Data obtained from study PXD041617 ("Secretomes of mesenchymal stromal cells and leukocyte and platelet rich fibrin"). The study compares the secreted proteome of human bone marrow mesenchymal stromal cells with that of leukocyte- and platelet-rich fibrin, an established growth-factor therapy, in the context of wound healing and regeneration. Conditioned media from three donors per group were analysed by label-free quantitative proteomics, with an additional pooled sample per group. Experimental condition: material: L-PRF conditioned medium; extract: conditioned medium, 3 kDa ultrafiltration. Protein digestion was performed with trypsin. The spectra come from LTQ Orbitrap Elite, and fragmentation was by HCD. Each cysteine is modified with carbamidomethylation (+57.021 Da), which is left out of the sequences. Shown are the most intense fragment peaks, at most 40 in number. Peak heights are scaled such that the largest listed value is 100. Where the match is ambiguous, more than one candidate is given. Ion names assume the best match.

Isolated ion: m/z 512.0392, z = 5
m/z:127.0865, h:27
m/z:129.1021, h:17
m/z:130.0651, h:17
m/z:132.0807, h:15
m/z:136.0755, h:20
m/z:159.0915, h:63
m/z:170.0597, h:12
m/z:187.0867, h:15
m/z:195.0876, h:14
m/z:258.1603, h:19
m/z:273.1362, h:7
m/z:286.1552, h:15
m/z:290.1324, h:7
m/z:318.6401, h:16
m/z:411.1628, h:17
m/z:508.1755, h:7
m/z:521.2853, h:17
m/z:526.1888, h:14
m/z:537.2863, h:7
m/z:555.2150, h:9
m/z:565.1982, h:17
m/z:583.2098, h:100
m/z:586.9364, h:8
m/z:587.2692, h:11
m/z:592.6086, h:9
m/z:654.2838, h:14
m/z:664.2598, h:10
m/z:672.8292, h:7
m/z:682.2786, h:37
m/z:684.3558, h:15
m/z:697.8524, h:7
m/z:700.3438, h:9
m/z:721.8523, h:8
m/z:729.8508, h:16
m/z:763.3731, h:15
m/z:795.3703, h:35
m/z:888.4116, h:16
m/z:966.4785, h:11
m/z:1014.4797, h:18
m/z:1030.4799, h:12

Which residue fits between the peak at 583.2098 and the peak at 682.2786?
The gap comes to 99.0688. The residue that fits is valine (V), residue mass 99.0684.

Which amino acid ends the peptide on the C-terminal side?
Lysine, written K.

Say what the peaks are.
* 537.2863 = y4
* 700.3438 = y5 +Y
* 1030.4799 = y8 +GSW
* 672.8292 = y10(2+) +WK
* 729.8508 = y11(2+) +N
* 795.3703 = y12(2+) +M
* 888.4116 = y13(2+) +W
* 592.6086 = y13(3+)
* 195.0876 = b2 +HG
* 411.1628 = b4 +TD
* 526.1888 = b5 +D
* 583.2098 = b6 +G
* 682.2786 = b7 +V
* 129.1021 = y1-H2O
* 966.4785 = y8-CH4SO
* 697.8524 = y11-CH4SO(2+)
* 763.3731 = y12-CH4SO(2+)
* 508.1755 = b5-H2O
* 565.1982 = b6-H2O
* 555.2150 = a6
* 654.2838 = a7
* 258.1603 = int VW-CO
* 286.1552 = int VW
* 136.0755 = imm. Y
* 159.0915 = imm. W

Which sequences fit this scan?
HGTDDGVVWMNWKGSWYSM[Oxidation]RK [90%] / HGTDDGVVWM[Oxidation]NWKGSWYSMRK [5%]
Positional isomers that this scan does not fully resolve.

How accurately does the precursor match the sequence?
Theory gives m/z 512.0368; the error is then +4.8 ppm.